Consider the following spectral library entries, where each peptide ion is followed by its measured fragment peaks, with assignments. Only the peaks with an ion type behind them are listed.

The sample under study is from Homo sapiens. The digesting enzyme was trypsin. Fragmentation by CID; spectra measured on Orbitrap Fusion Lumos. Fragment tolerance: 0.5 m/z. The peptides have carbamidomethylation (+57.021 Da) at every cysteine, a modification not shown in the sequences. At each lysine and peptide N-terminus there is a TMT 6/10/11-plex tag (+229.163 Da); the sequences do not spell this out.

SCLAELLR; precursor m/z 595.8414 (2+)
175.11 | 9 (y1); 271.16 | 9 (y2-NH3); 384.25 | 5 (y3-NH3); 401.33 | 44 (y3); 477.29 | 9 (b2); 530.34 | 6 (y4); 562.40 | 7 (a3); 586.90 | 68 (precursor-H2O++); 661.39 | 19 (b4); 714.42 | 9 (y6)
762.41 | 8 (a5); 790.41 | 100 (b5); 874.46 | 15 (y7); 875.65 | 6 (y7 M+1); 903.52 | 67 (b6); 1016.58 | 39 (b7)
Certainty: secure

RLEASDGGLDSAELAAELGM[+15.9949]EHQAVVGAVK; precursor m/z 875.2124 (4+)
451.48 | 26 (b6++); 603.37 | 68 (y4); 622.54 | 56 (b10++); 665.85 | 17 (b11++); 702.46 | 62 (y5); 703.39 | 16 (y5 M+1); 735.82 | 28 (y12++); 765.98 | 55 (b13++); 792.56 | 21 (y13++); 822.48 | 76 (b14++)
856.99 | 30 (y14++); 857.93 | 61 (b15++); 892.65 | 30 (y15++); 893.72 | 44 (b16++); 899.96 | 64 (b24+++); 901.48 | 18 (b6); 928.44 | 40 (y16++); 932.92 | 100 (b25+++); 958.27 | 58 (b7 or b17++); 966.04 | 56 (b26+++)
984.89 | 78 (y17++ or b27+++); 1008.75 | 88 (b28+++); 1014.66 | 38 (b18++); 1041.78 | 41 (b29+++); 1128.32 | 39 (y20++ or b9); 1299.36 | 19 (y24++); 1398.88 | 20 (b25++)
Certainty: secure

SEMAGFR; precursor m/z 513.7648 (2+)
158.08 | 10 (y1-NH3); 175.10 | 18 (y1); 305.14 | 10 (y2-NH3); 317.27 | 9 (b1); 362.21 | 17 (y3-NH3); 379.26 | 6 (y3); 418.28 | 9 (a2); 433.27 | 6 (y4-NH3); 446.19 | 46 (b2); 450.28 | 7 (y4)
504.77 | 85 (precursor-H2O++); 577.25 | 26 (b3); 581.33 | 57 (y5); 620.36 | 5 (a4); 648.36 | 47 (b4); 705.34 | 100 (b5); 710.36 | 16 (y6); 824.38 | 27 (a6); 852.41 | 64 (b6); 853.49 | 5 (b6 M+1)
Certainty: secure

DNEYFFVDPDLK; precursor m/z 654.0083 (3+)
351.33 | 71 (y4++); 376.22 | 36 (y1); 377.16 | 6 (y1 M+1); 408.93 | 34 (y5++); 458.21 | 6 (y6++); 489.32 | 10 (y2); 523.26 | 59 (b6++); 531.80 | 12 (y7++); 572.96 | 100 (b7++); 604.36 | 13 (y3)
605.69 | 10 (y8++); 630.41 | 27 (b8++); 701.45 | 72 (y4); 702.50 | 20 (y4 M+1); 736.68 | 7 (b10++); 793.17 | 44 (b11++); 816.44 | 40 (y5); 817.42 | 21 (y5 M+1); 898.44 | 29 (b5 or y6-NH3); 915.45 | 10 (y6)
1045.44 | 13 (b6); 1046.46 | 8 (b6 M+1); 1144.53 | 14 (b7); 1145.58 | 11 (b7 M+1); 1259.50 | 23 (b8)
Certainty: secure